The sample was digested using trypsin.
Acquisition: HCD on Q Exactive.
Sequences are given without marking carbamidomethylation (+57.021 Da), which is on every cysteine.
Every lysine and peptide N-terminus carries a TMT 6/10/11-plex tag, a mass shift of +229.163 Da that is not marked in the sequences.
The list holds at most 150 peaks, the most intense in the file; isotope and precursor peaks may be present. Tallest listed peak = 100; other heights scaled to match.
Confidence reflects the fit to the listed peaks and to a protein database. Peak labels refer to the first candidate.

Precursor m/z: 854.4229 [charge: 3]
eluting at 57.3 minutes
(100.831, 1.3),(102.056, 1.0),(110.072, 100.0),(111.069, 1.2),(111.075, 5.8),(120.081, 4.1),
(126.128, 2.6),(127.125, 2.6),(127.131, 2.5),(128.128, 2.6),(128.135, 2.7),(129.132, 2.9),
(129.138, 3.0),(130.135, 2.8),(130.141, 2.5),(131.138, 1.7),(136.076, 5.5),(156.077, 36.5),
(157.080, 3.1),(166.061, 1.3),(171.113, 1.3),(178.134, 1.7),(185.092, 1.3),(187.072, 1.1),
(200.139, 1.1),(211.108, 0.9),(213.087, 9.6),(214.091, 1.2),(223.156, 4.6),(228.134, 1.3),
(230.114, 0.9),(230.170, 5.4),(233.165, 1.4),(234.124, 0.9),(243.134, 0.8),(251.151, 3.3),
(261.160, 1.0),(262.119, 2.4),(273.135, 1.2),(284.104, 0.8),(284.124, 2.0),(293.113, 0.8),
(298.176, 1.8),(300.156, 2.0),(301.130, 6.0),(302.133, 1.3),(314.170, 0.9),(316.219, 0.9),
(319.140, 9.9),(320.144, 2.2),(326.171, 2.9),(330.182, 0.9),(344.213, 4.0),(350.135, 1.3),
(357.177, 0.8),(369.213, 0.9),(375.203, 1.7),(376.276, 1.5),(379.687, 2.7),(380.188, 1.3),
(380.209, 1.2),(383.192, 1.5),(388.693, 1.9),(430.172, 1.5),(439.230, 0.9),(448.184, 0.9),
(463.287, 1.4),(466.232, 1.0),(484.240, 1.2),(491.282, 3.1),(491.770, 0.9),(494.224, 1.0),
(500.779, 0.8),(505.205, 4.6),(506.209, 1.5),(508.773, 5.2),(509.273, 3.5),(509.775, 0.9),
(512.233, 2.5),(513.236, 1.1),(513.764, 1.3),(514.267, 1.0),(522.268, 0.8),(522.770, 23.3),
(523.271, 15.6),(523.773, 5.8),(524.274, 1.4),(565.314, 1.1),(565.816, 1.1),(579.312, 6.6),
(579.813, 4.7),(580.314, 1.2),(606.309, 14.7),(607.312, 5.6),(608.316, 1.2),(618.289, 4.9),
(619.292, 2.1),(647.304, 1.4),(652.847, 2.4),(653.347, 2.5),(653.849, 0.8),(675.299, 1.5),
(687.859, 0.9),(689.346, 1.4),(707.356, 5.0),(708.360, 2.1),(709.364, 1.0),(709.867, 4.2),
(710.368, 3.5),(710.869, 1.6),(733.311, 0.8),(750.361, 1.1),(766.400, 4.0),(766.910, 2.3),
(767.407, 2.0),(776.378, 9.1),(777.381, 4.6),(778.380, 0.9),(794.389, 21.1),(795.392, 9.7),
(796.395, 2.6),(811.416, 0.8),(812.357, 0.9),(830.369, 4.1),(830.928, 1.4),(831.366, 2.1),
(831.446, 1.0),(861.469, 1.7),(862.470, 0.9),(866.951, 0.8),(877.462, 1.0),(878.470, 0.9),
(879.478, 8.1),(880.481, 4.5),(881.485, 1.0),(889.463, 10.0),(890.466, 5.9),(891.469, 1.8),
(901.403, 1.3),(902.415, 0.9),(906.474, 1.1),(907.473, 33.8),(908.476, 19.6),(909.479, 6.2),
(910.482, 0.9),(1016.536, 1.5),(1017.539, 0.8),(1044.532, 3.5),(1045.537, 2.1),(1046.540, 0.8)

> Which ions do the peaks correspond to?
156.077: y(1)+; 319.140: y(2)+; 448.184: y(3)+; 505.205: y(4)+; 618.289: y(5)+; 733.311: y(6)+; 830.369: y(7)+; 901.403: y(8)+; 344.213: b(1)+; 491.282: b(2)+; 606.309: b(3)+; 707.356: b(4)+; 794.389: b(5)+; 907.473: b(6)+; 1044.532: b(7)+; 522.770: b(7)++; 579.312: b(8)++; 652.847: b(9)++; 709.867: b(10)++; 830.928: b(12)++; 301.130: y(2)-H2O+; 430.172: y(3)-H2O+; 812.357: y(7)-H2O+; 750.361: y(13)-H2O++; 689.346: b(4)-H2O+; 776.378: b(5)-H2O+; 889.463: b(6)-H2O+; 513.764: b(7)-H2O++; 316.219: a(1)+; 463.287: a(2)+; 879.478: a(6)+; 1016.536: a(7)+; 171.113: int IG; 185.092: int PD-CO; 187.072: int GE; 200.139: int NL-CO; 213.087: int PD; 223.156: int LH-CO; 228.134: int NL; 233.165: int IF-CO; 234.124: int FN-CO; 243.134: int LE; 251.151: int LH; 261.160: int IF; 262.119: int FN; 284.124: int APD; 293.113: int EY; 300.156: int IGE; 314.170: int LEA; 326.171: int PDI; 350.135: int GEY; 357.177: int NLE; 375.203: int IFN; 383.192: int PDIG; 439.230: int TSLH; 512.233: int PDIGE; 675.299: int PDIGEY; 102.056: E immonium; 110.072: H immonium; 120.081: F immonium; 136.076: Y immonium; 230.170: tag ion; 126.128: tag reporter; 127.125: tag reporter; 127.131: tag reporter; 128.128: tag reporter; 128.135: tag reporter; 129.132: tag reporter; 129.138: tag reporter; 130.135: tag reporter; 130.141: tag reporter; 131.138: tag reporter; 111.075: H immonium isotope; 157.080: y(1)+ isotope; 214.091: int PD isotope; 302.133: y(2)-H2O+ isotope; 320.144: y(2)+ isotope; 506.209: y(4)+ isotope; 513.236: int PDIGE isotope; 514.267: b(7)-H2O++ isotope; 523.271: b(7)++ isotope; 523.773: b(7)++ 2nd isotope; 524.274: b(7)++ 3rd isotope; 579.813: b(8)++ isotope; 580.314: b(8)++ 2nd isotope; 607.312: b(3)+ isotope; 608.316: b(3)+ 2nd isotope; 619.292: y(5)+ isotope; 653.347: b(9)++ isotope; 653.849: b(9)++ 2nd isotope; 708.360: b(4)+ isotope; 709.364: b(4)+ 2nd isotope; 710.368: b(10)++ isotope; 710.869: b(10)++ 2nd isotope; 777.381: b(5)-H2O+ isotope; 778.380: b(5)-H2O+ 2nd isotope; 795.392: b(5)+ isotope; 796.395: b(5)+ 2nd isotope; 831.366: y(7)+ isotope; 880.481: a(6)+ isotope; 881.485: a(6)+ 2nd isotope; 890.466: b(6)-H2O+ isotope; 891.469: b(6)-H2O+ 2nd isotope; 908.476: b(6)+ isotope; 909.479: b(6)+ 2nd isotope; 910.482: b(6)+ 3rd isotope; 1017.539: a(7)+ isotope; 1045.537: b(7)+ isotope; 1046.540: b(7)+ 2nd isotope

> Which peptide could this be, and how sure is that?
  NFDTSLHIFNLEAPDIGEYH | 99%

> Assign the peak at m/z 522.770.
m/z 522.770 is identified as b(7)++, representing the first 7 residues (NFDTSLH), charge 2+.

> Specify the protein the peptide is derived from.
Titin (Ttn, A2ASS6), residues 7398 to 7417.

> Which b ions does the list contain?
b1, b2, b3, b4, b5, b6, b7, b8, b9, b10 and b12.

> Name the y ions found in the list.
y1, y2, y3, y4, y5, y6, y7 and y8.